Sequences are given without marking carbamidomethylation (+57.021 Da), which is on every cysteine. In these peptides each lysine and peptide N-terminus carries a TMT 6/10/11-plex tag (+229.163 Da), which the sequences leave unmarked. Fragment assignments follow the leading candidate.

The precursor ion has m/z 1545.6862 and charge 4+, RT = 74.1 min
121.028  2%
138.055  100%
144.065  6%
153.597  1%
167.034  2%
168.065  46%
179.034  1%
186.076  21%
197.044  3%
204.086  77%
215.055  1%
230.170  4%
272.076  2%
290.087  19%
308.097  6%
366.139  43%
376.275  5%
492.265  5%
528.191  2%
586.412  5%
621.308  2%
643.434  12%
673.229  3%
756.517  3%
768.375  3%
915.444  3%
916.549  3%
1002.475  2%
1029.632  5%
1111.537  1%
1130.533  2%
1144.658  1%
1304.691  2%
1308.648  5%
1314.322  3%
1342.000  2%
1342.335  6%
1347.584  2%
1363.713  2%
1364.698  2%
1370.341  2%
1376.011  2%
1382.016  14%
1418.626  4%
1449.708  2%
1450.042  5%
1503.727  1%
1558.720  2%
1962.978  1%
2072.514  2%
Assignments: 376.275 = y1, 586.412 = y3, 643.434 = y4, 756.517 = y5, 916.549 = y6, 1029.632 = y7, 1144.658 = y8, 1304.691 = y9, 492.265 = b2, 621.308 = b3, 768.375 = b4, 915.444 = b5, 1002.475 = b6, 1130.533 = b7, 1347.584 = b9, 1418.626 = b10, 1111.537 = b15 2+, 138.055 = ox HexNAc fragment, 144.065 = ox HexNAc fragment, 168.065 = ox HexNAc-2H2O, 186.076 = ox HexNAc-H2O, 204.086 = ox HexNAc, 290.087 = ox NeuGc-H2O, 308.097 = ox NeuGc, 366.139 = ox HexHexNAc, 528.191 = ox Hex2HexNAc, 1314.322 = Y0 3+, 1382.016 = Y1 3+, 1449.708 = Y2 3+, 1503.727 = Y3 3+, 2072.514 = Y1 2+, 230.170 = intact tag, 1450.042 = Y2 3+ M+1
Likeliest peptide: FDEFFSQGCAPGYEKN(HexNAc4Hex5NeuGc2)STLCDLCIGPLK at M+2
Confidence: probable
PTMs: an N-glycan of composition HexNAc4Hex5NeuGc2 on N16; Formula: C251[13C]12H409N44[15N]3O115S3; Monoisotopic mass: 6176.7077 Da; Backbone bonds with an ion: 17 of 27; Measured neutral mass: 6178.716 Da (M+2 peak)

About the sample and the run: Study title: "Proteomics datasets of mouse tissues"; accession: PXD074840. Sample origin: Mus musculus. Sample details: strain: C57BL/6N; sex: male and female mixed in TMT set. The sample was digested using trypsin. Fragment spectra were generated by HCD and measured on Orbitrap Exploris 240.